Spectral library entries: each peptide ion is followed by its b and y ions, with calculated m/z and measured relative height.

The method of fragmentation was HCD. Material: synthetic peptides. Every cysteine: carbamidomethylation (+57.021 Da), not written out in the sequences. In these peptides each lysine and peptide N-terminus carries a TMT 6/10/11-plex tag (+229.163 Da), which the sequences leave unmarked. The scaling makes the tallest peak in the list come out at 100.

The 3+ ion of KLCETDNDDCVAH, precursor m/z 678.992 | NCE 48
• 156.077 | 100.0 y1
• 227.114 | 20.0 y2
• 294.218 | 8.0 b1 2+
• 326.182 | 1.0 y3
• 350.760 | 7.0 b2 2+
• 430.775 | 11.0 b3 2+
• 495.296 | 14.0 b4 2+
• 545.820 | 5.0 b5 2+
• 587.428 | 10.0 b1
• 603.334 | 25.0 b6 2+
• 660.355 | 6.0 b7 2+
• 700.512 | 2.0 b2
• 717.869 | 9.0 b8 2+
• 775.382 | 5.0 b9 2+
• 989.585 | 1.0 b4
• 1205.660 | 2.0 b6

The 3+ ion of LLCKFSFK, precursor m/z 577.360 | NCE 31
• 343.254 | 80.0 b1
• 376.276 | 36.0 y1
• 456.338 | 24.0 b2
• 487.317 | 34.0 b4 2+
• 523.344 | 25.0 y2
• 557.855 | 21.0 y5 2+
• 560.851 | 41.0 b5 2+
• 604.367 | 31.0 b6 2+
• 610.376 | 40.0 y3
• 616.369 | 13.0 b3
• 637.870 | 57.0 y6 2+
• 677.901 | 10.0 b7 2+
• 694.412 | 100.0 y7 2+
• 757.445 | 28.0 y4

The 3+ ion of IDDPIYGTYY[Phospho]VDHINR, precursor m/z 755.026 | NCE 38
• 175.119 | 15.0 y1
• 270.156 | 5.0 y4 2+
• 289.162 | 13.0 y2
• 327.670 | 2.0 y5 2+
• 343.254 | 5.0 b1
• 377.204 | 2.0 y6 2+
• 402.246 | 11.0 y3
• 458.281 | 18.0 b2
• 498.719 | 5.0 y7 2+
• 539.305 | 47.0 y4
• 573.308 | 100.0 b3
• 580.250 | 9.0 y8 2+
• 630.774 | 4.0 y9 2+
• 654.332 | 15.0 y5
• 659.285 | 3.0 y10 2+
• 670.361 | 39.0 b4
• 740.816 | 1.0 y11 2+
• 753.400 | 13.0 y6
• 783.445 | 42.0 b5
• 946.508 | 5.0 b6
• 996.430 | 10.0 y7
• 1003.530 | 5.0 b7
• 1104.578 | 2.0 b8
• 1159.493 | 5.0 y8
• 1260.541 | 2.0 y9
• 1317.562 | 7.0 y10
• 1480.626 | 4.0 y11

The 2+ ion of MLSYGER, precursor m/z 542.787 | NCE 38
• 175.119 | 100.0 y1
• 304.162 | 3.0 y2
• 361.211 | 40.0 b1
• 474.295 | 30.0 b2
• 524.246 | 8.0 y4
• 561.327 | 61.0 b3
• 611.278 | 18.0 y5
• 724.362 | 43.0 y6
• 781.412 | 37.0 b5
• 910.454 | 34.0 b6

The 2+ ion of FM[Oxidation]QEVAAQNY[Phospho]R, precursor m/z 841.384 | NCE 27
• 175.119 | 84.0 y1
• 377.239 | 100.0 b1
• 418.149 | 31.0 y2
• 524.274 | 39.0 b2
• 532.192 | 31.0 y3
• 652.333 | 22.0 b3
• 660.250 | 14.0 y4
• 731.287 | 66.0 y5
• 781.375 | 76.0 b4
• 880.444 | 62.0 b5
• 901.393 | 58.0 y7
• 951.481 | 58.0 b6
• 1022.518 | 44.0 b7
• 1030.435 | 28.0 y8
• 1150.576 | 18.0 b8
• 1305.529 | 21.0 y10